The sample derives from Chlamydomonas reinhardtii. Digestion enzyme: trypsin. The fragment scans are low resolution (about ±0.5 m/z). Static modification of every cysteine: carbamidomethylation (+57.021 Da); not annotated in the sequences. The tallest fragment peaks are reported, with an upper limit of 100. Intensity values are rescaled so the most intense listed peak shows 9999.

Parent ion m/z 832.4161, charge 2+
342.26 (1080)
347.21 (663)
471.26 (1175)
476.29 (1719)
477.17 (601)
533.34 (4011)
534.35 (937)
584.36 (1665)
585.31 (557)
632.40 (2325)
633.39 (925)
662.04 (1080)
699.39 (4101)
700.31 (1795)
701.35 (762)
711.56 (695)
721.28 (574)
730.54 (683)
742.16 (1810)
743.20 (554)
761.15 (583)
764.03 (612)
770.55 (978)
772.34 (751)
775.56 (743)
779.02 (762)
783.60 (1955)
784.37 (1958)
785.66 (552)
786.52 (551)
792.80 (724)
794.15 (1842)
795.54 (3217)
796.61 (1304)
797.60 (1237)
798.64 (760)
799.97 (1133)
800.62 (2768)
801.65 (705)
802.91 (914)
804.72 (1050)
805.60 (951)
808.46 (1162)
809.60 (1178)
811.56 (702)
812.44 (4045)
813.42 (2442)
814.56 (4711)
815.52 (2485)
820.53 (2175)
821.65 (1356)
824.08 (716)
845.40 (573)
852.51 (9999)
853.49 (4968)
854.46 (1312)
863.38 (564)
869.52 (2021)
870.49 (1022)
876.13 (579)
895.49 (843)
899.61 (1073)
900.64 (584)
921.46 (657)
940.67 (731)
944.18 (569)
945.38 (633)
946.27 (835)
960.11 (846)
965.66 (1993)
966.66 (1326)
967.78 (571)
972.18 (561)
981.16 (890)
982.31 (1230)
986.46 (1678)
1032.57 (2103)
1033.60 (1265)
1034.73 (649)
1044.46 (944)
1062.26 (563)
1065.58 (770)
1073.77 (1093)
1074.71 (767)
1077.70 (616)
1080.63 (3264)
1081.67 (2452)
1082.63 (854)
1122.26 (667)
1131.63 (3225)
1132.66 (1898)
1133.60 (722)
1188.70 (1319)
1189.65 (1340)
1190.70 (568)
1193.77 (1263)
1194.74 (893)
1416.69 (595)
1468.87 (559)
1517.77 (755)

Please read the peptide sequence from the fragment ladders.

Taking the precursor at m/z 832.4161 with its charge of 2+, we get a neutral mass of 1662.818 Da.

y series read C-terminus first; origin at water plus a proton (19.018):
y? 347.21: +328.19 = a gap, not read here
y? 476.29: +129.08 = E
y? 533.34: +57.05 = G
y? 632.40: +99.06 = V
y? 795.54: +163.14 = Y
y? 852.51: +56.97 = G
y? 965.66: +113.15 = L/I
y? 1080.63: +114.97 = D
y? 1193.77: +113.14 = L/I
Gap from the last y ion to MH+: 470.05 = a gap, not read here

With a proton (1.007) as the starting point, the b ladder from the N-terminus reads:
b? 342.26: +341.25 = a gap, not read here
b? 471.26: +129.00 = E
b? 584.36: +113.10 = L/I
b? 699.39: +115.03 = D
b? 812.44: +113.05 = L/I
b? 869.52: +57.08 = G
b? 1032.57: +163.05 = Y
b? 1131.63: +99.06 = V
b? 1188.70: +57.07 = G
b? 1416.69: +227.99 = possibly D + L/I, or E + V, or M + P, or N + N
b? 1517.77: +101.08 = T
How far from the last b ion to MH+ minus water? 128.04 = K/Q

Across the two ladders, b 1416.69 to the complement of y 347.21: 99.07 = V

Together the steps give [gap 341.25]ELDLGYVGEVT(K/Q), with each open stretch written as its mass. L stands for leucine or isoleucine, which have the same mass.

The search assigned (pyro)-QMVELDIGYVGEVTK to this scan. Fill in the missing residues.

341.25 = (pyro)-QMV (calculated 341.141)
The peptide's calculated mass is 1662.817 Da.

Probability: 0.99
Interpreted peaks: 342.26 -> b3+, 347.21 -> y3+, 471.26 -> b4+, 476.29 -> y4+, 477.17 -> y4+ M+1, 533.34 -> y5+, 534.35 -> y5+ M+1, 584.36 -> b5+, 585.31 -> b5+ M+1, 632.40 -> y6+, 633.39 -> y6+ M+1, 662.04 -> y12++, 699.39 -> b6+, 700.31 -> b6+ M+1, 711.56 -> y13++, 795.54 -> y7+, 796.61 -> y7+ M+1, 812.44 -> b7+, 813.42 -> b7+ M+1, 852.51 -> y8+, 853.49 -> y8+ M+1, 869.52 -> b8+, 870.49 -> b8+ M+1, 965.66 -> y9+, 966.66 -> y9+ M+1, 1032.57 -> b9+, 1033.60 -> b9+ M+1, 1080.63 -> y10+, 1081.67 -> y10+ M+1, 1131.63 -> b10+, 1132.66 -> b10+ M+1, 1188.70 -> b11+, 1193.77 -> y11+, 1194.74 -> y11+ M+1, 1416.69 -> b13+, 1517.77 -> b14+